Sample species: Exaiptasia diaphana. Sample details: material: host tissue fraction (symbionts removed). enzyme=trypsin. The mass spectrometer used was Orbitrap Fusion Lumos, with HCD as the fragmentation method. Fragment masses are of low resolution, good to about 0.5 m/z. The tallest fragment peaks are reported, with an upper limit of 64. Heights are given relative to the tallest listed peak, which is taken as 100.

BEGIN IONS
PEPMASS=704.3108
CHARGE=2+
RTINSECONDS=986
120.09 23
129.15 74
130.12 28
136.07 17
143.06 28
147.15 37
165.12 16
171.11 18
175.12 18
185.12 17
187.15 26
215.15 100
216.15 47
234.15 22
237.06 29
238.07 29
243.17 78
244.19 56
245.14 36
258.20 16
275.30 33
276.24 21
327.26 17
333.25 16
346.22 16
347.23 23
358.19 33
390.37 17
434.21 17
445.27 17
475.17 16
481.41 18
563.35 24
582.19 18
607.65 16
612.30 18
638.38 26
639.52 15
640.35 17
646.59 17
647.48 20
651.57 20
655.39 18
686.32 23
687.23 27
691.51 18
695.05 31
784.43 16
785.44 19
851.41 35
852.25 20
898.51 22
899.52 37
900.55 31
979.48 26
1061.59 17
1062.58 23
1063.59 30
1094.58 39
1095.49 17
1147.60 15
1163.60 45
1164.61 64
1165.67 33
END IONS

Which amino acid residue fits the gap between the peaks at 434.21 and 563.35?
Delta = 129.14; match: glutamate (E) (residue mass 129.04).

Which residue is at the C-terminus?
Arginine, i.e. R.

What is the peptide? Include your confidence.
1. VDVDQC[+57.0215]QETASR [high, 99%]

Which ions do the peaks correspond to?
b2 215.15
y9 1094.58
y7 851.41
p-18(2+) 695.05
y8 979.48
a2 187.15
y5 563.35
y7 isotope 852.25
y1 175.12
y6 691.51
y9 isotope 1095.49
y4 434.21
y6(2+) 346.22
y3 333.25

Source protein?
Thioredoxin-like protein 1 (A0A913XDP0), residues 63 to 74.

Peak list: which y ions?
y1, y3, y4, y5, y6, y7, y8 and y9.